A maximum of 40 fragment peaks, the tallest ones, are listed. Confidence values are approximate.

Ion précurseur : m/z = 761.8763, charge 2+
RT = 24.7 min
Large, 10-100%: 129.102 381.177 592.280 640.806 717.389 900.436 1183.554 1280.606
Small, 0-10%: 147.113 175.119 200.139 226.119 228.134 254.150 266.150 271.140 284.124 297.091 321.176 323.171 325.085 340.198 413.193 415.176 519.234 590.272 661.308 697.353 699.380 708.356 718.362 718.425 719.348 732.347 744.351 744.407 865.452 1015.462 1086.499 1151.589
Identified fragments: y13++ at 640.806 | y9+ at 900.436 | int PPAD at 381.177 | y12+ at 1183.554 | y13+ at 1280.606 | y12++ at 592.280 | int PAD at 284.124 | y1+ at 175.119 | y10+ at 1015.462 | y6+ at 661.308 | y7+ at 732.347 | y11+ at 1086.499 | y3-NH3+ at 415.176 | b3-NH3+ at 323.171 | b3+ at 340.198 | y5+ at 590.272 | b2-NH3+ at 226.119 | int PPA at 266.150 | y4+ at 519.234
Rank 1: [Carbamyl]-AKPPADPAAAASPC[Carbamidomethyl]R - almost certain
Modifications: carbamylation on the N-terminus and carbamidomethylation on C14 | Formula: C63H103N21O21S | Calculated mass: 1521.7358 Da | Precursor error: +1.5 ppm | Share of listed intensity explained: 73% | Bond coverage: 10 of 14 | Species: Homo sapiens

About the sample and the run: In terms of species, the sample is from Homo sapiens. Sample conditions: clinical group: histologically normal; time: adult; material: CD4+ T cells; extract: basic reversed-phase peptide fractionation; method: basic reversed-phase fractionation, LTQ Orbitrap Elite; fraction: 24. The protease here was trypsin. The fragments were produced by HCD.